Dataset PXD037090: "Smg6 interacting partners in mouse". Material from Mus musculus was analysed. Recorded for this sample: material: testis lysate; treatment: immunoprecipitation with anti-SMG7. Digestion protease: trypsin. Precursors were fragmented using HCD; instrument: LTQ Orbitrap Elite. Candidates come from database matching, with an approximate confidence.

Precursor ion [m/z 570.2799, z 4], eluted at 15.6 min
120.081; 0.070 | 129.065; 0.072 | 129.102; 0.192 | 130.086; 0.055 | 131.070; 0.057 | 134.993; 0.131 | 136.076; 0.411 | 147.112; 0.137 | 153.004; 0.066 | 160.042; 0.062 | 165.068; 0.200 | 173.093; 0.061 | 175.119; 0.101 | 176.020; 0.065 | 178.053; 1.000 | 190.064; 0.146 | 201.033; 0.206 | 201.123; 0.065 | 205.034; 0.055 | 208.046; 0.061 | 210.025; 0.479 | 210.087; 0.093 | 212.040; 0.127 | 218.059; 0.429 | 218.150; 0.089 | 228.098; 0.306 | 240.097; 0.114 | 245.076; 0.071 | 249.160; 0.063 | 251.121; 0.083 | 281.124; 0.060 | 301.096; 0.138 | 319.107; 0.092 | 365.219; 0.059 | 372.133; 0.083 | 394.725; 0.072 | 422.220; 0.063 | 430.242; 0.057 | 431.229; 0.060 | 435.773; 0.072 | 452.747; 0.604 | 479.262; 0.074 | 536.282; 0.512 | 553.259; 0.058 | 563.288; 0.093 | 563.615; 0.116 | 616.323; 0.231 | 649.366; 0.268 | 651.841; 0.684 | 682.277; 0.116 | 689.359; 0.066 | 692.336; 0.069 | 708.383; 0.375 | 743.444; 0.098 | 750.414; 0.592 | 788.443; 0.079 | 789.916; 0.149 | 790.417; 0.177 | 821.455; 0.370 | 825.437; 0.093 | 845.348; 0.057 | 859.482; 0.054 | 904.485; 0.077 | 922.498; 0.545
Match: QQQDEAYLASLRADQEKER
Probability: 0.90
Modified residues: none
Calculated monoisotopic mass: 2277.0986 Da
Order not shown by the fragments: Q1-E5, S10-D14, Q15-E18
Assigned peaks: 136.076 (Imm-Y) | 175.119 (y1) | 240.097 (b2-17) | 616.323 (y10^2+) | 651.841 (y11^2+) | 682.277 (b6-18) | 689.359 (y5) | 708.383 (y12^2+) | 789.916 (y13^2+) | 790.417 (y13^2+ 13C) | 825.437 (y14^2+) | 845.348 (b7-18)